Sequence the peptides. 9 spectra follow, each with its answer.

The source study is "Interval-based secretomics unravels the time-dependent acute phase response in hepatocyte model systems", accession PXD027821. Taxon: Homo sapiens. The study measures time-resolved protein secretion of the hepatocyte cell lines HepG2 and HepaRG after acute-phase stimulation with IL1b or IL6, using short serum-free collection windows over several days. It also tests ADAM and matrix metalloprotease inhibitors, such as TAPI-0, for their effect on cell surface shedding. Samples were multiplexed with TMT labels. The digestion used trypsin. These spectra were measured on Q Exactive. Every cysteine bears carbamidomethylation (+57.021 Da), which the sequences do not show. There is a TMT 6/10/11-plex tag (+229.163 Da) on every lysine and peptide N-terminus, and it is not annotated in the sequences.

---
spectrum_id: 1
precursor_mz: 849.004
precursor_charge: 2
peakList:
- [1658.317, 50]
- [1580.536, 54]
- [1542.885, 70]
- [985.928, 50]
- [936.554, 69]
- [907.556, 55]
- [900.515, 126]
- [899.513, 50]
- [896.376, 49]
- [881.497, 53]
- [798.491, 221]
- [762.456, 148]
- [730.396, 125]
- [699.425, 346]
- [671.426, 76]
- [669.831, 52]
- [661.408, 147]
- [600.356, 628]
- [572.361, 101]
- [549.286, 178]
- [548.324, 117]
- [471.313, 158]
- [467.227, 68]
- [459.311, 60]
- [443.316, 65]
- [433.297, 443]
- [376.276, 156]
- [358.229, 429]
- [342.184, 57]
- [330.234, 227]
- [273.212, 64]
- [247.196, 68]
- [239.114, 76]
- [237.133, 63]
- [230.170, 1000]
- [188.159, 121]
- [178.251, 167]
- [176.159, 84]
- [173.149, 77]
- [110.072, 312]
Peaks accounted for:
  376.276 y1 +K
  433.297 y2 +G
  548.324 y3 +D
  661.408 y4 +L
  762.456 y5 +T
  899.513 y6 +H
  358.229 b1 +Q
  471.313 b2 +L
  600.356 b3 +E
  699.425 b4 +V
  798.491 b5 +V
  881.497 y6-H2O
  330.234 a1
  443.316 a2
  572.361 a3
  671.426 a4
  237.133 int VH
  239.114 int HT
  467.227 int HTLD
  110.072 Imm-H
  230.170 whole tag
First choice: QLEVVHTLDGK
Chance of being right: 99%
PTMs: only the fixed ones
Formula: C70[13C]8H131N17[15N]2O22
Intensity explained: 76%
Organism: Homo sapiens

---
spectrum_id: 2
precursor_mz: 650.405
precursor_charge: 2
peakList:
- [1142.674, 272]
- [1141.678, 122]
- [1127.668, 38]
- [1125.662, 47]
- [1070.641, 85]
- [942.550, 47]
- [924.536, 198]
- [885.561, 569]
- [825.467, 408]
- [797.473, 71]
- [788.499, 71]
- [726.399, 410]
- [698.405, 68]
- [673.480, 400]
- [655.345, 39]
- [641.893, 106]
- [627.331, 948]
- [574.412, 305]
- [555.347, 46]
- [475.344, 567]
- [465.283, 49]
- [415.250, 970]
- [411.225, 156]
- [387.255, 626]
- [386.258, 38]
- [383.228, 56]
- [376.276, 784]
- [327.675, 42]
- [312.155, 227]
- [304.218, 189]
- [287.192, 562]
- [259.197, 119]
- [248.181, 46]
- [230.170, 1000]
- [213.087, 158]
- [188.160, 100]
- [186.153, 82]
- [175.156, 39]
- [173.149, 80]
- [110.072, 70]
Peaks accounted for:
  376.276 y1 +K
  475.344 y2 +V
  574.412 y3 +V
  673.480 y4 +V
  885.561 y6 +PD
  287.192 b1 +G
  415.250 b2 +Q
  627.331 b4 +PD
  726.399 b5 +V
  825.467 b6 +V
  924.536 b7 +V
  259.197 a1
  387.255 a2
  698.405 a5
  797.473 a6
  641.893 prec-NH3(2+)
  213.087 int PD
  312.155 int PDV
  411.225 int PDVV
  230.170 whole tag
First choice: GQPDVVVK
Chance of being right: 99%
PTMs: only the fixed ones
Formula: C53[13C]8H104N12[15N]2O16
Intensity explained: 85%
Organism: Homo sapiens

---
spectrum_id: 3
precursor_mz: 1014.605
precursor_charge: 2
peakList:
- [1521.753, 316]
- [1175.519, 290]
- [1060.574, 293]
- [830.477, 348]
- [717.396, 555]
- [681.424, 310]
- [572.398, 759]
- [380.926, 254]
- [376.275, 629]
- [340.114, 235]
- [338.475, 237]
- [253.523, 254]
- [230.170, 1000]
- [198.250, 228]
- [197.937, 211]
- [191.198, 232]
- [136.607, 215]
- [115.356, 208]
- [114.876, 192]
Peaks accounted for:
  376.275 y1 +K
  572.398 y3 +PV
  717.396 b5
  830.477 b6 +L
  1060.574 b8 +ET
  230.170 whole tag
First choice: STGLELETPSLVPVK
Chance of being right: 90%
PTMs: only the fixed ones
Formula: C86[13C]8H160N18[15N]2O28
Intensity explained: 53%
Organism: Homo sapiens

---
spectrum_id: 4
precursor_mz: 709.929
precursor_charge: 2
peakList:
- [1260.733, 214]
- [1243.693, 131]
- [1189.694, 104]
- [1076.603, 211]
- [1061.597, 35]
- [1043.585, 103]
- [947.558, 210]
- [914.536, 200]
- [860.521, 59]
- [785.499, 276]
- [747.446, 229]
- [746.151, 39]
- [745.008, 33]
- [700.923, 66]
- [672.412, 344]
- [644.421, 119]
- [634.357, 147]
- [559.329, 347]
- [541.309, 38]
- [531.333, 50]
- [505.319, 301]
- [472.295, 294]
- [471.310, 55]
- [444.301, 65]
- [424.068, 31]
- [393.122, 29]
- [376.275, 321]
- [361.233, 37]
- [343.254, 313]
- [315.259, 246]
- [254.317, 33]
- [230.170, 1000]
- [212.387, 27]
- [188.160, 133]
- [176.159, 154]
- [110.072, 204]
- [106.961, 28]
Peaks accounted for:
  376.275 y1 +K
  505.319 y2 +E
  634.357 y3 +E
  747.446 y4 +L
  860.521 y5 +L
  947.558 y6 +S
  1076.603 y7 +E
  343.254 b1 +L
  472.295 b2 +E
  559.329 b3 +S
  672.412 b4 +L
  785.499 b5 +L
  914.536 b6 +E
  1043.585 b7 +E
  315.259 a1
  444.301 a2
  531.333 a3
  644.421 a4
  700.923 prec-H2O(2+)
  230.170 whole tag
First choice: LESLLEEK
Chance of being right: 99%
PTMs: only the fixed ones
Formula: C58[13C]8H113N11[15N]2O20
Intensity explained: 79%
Organism: Homo sapiens

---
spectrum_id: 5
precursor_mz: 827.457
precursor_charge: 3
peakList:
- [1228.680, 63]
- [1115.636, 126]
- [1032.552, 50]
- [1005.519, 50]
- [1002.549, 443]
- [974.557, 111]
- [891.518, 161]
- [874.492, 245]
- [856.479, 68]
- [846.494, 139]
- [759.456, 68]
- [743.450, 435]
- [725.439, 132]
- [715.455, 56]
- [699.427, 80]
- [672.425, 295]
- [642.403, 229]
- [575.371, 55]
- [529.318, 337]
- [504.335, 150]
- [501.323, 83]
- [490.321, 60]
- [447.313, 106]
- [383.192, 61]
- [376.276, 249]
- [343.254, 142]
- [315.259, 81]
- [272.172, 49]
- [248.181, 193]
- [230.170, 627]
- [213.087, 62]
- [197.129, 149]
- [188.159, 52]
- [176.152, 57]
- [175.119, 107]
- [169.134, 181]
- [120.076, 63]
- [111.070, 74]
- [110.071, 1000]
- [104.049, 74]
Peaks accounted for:
  376.276 y1 +K
  447.313 y2 +A
  504.335 y3 +G
  575.371 y4 +A
  672.425 y5 +P
  759.456 y6 +S
  846.494 y7 +S
  1032.552 y9 +AD
  1228.680 y11 +PV
  343.254 b1 +L
  529.318 b3 +GE
  642.403 b4 +L
  743.450 b5 +T
  874.492 b6 +M
  1002.549 b7 +Q
  1115.636 b8 +L
  725.439 b5-H2O
  856.479 b6-H2O
  315.259 a1
  501.323 a3
  715.455 a5
  974.557 a7
  169.134 int PV-CO
  197.129 int PV
  383.192 int PVAD
  110.071 Imm-H
  230.170 whole tag
First choice: LGELTMQLHPVADSSPAGAK
Chance of being right: 99%
PTMs: only the fixed ones
Formula: C103[13C]8H184N26[15N]2O33S
Intensity explained: 84%
Organism: Homo sapiens

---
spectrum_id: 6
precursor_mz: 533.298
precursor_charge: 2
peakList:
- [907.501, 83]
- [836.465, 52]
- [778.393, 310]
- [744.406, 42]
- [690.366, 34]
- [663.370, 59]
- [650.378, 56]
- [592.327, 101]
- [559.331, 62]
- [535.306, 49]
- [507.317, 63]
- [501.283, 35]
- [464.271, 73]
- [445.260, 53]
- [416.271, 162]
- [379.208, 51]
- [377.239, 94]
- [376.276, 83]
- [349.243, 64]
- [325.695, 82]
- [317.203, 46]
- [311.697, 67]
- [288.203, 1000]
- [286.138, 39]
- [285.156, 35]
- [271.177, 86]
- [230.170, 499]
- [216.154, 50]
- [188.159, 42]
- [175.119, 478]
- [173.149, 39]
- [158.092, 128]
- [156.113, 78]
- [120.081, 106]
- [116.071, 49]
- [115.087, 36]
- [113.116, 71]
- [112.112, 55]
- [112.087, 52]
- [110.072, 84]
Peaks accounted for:
  175.119 y1 +R
  288.203 y2 +I
  377.239 b1 +F
  464.271 b2 +S
  535.306 b3 +A
  592.327 b4 +G
  663.370 b5 +A
  778.393 b6 +D
  158.092 y1-NH3
  271.177 y2-NH3
  349.243 a1
  507.317 a3
  112.087 Imm-R-NH3
  120.081 Imm-F
  230.170 whole tag
First choice: FSAGADIR
Chance of being right: 99%
PTMs: only the fixed ones
Formula: C44[13C]4H77N12[15N]O14
Intensity explained: 68%
Organism: Homo sapiens

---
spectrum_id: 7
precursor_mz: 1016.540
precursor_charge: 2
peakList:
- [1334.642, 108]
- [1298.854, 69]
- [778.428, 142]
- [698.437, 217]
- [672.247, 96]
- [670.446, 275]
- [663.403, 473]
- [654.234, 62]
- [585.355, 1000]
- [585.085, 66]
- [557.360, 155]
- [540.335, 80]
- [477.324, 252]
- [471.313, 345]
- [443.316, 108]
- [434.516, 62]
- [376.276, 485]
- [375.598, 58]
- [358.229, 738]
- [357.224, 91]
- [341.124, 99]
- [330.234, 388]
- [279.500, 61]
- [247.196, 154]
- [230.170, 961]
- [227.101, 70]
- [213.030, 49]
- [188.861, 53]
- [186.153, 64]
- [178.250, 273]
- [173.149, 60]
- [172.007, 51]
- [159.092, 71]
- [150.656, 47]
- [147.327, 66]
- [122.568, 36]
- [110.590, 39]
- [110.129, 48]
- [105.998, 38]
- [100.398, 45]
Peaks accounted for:
  376.276 y1 +K
  477.324 y2 +T
  663.403 y3 +W
  778.428 y4 +D
  1334.642 y9
  358.229 b1 +Q
  471.313 b2 +L
  585.355 b3 +N
  698.437 b4 +L
  330.234 a1
  443.316 a2
  557.360 a3
  670.446 a4
  227.101 int PE
  672.247 int PENTDD
  159.092 Imm-W
  230.170 whole tag
First choice: QLNLPENTDDWTK
Chance of being right: 99%
PTMs: only the fixed ones
Formula: C84[13C]8H144N20[15N]2O29
Intensity explained: 78%
Organism: Homo sapiens

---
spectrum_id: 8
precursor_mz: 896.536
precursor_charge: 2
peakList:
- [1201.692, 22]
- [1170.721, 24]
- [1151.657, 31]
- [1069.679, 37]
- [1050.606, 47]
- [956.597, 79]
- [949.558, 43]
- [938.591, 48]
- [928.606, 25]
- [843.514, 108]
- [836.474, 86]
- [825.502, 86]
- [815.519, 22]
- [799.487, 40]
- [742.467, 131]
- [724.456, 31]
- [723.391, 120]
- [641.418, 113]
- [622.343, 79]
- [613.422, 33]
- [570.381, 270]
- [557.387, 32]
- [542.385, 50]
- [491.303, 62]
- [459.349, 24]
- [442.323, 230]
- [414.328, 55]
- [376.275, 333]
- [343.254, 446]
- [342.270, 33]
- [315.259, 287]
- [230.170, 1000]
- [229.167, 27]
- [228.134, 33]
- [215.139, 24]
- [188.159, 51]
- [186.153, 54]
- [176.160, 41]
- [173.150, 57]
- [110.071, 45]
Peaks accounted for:
  376.275 y1 +K
  491.303 y2 +D
  622.343 y3 +M
  723.391 y4 +T
  836.474 y5 +L
  949.558 y6 +L
  1050.606 y7 +T
  1151.657 y8 +T
  343.254 b1 +I
  442.323 b2 +V
  570.381 b3 +Q
  641.418 b4 +A
  742.467 b5 +T
  843.514 b6 +T
  956.597 b7 +L
  1069.679 b8 +L
  1170.721 b9 +T
  724.456 b5-H2O
  825.502 b6-H2O
  938.591 b7-H2O
  315.259 a1
  414.328 a2
  542.385 a3
  613.422 a4
  815.519 a6
  928.606 a7
  215.139 int TL
  228.134 int VQ
  230.170 whole tag
First choice: IVQATTLLTMDK
Chance of being right: 99%
PTMs: only the fixed ones
Formula: C74[13C]8H144N16[15N]2O23S
Intensity explained: 90%
Organism: Homo sapiens

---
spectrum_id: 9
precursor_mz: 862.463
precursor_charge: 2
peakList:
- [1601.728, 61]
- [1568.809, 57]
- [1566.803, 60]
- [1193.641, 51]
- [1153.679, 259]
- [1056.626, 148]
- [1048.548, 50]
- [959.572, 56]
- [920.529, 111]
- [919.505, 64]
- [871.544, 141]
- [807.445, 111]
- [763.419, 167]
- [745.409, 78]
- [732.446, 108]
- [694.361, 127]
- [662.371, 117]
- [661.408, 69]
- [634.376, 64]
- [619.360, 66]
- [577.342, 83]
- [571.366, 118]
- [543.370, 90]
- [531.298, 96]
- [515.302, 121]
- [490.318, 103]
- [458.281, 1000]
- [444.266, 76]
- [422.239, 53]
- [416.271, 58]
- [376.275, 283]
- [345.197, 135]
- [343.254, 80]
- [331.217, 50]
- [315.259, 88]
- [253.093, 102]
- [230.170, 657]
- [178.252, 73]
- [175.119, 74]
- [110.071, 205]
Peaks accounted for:
  175.119 y1 +R
  1193.641 y9
  331.217 b1 +T
  531.298 b3 +AE
  694.361 b4 +Y
  807.445 b5 +I
  920.529 b6 +L
  230.170 whole tag
First choice: TAEYILMLQQER
Chance of being right: 90%
PTMs: only the fixed ones
Formula: C73[13C]4H127N18[15N]O23S
Intensity explained: 23%
Organism: Homo sapiens